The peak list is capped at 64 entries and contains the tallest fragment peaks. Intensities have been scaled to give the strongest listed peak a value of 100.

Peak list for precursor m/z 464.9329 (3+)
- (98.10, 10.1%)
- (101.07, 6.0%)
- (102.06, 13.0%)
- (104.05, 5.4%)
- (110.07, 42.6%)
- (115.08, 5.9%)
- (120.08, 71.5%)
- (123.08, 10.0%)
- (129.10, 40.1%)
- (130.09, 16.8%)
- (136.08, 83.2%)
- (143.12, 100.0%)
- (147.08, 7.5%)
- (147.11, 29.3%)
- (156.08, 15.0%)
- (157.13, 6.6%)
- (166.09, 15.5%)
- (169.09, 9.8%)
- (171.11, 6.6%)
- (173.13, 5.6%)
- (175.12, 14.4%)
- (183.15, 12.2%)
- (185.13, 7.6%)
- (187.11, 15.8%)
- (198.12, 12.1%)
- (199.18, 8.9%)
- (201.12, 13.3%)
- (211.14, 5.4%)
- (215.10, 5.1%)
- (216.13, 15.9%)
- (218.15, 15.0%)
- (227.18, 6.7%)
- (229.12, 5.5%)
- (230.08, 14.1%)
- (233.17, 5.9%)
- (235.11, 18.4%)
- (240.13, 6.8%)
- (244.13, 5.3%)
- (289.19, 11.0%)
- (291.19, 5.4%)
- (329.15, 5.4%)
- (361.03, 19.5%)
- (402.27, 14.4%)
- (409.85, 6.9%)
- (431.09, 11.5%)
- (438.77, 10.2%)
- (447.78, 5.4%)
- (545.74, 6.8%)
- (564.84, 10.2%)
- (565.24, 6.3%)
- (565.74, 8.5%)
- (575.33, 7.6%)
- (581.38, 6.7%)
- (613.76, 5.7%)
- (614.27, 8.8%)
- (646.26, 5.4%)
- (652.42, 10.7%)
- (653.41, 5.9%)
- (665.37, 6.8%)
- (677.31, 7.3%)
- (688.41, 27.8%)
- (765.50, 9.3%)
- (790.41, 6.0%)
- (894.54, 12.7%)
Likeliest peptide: [Carbamidomethyl]-LNDVELAHLLAK
Est. probability: 80%
Also possible: LND[Carbamidomethyl]VELAHLLAK (5%)
The doubt is over which residue is modified.
Taxon: Giardia intestinalis; Observed mass: 1391.777 Da
Peak labels under the best match: imm E = 102.06 | imm H = 110.07 | y1-18 = 129.10 | y1-17 = 130.09 | a1 = 143.12 | y1 = 147.11 | b1 = 171.11 | y2-17 = 201.12 | y2 = 218.15 | y5^2 = 291.19 | int NDV = 329.15 | y8-18^2 = 438.77 | y8^2 = 447.78 | y5 = 581.38 | y6 = 652.42 | y7 = 765.50 | y8 = 894.54

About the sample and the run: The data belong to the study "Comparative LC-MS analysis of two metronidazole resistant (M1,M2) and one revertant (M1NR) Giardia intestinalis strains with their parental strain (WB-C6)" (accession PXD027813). Organism of origin: Giardia lamblia ATCC 50803. Sample details: material: trophozoite cells; medium: TYI-S-33; strain: WB-C6; genotype: parental, metronidazole sensitive. Digestion: trypsin. For these measurements the instrument was Q Exactive Plus and fragmentation was done by HCD.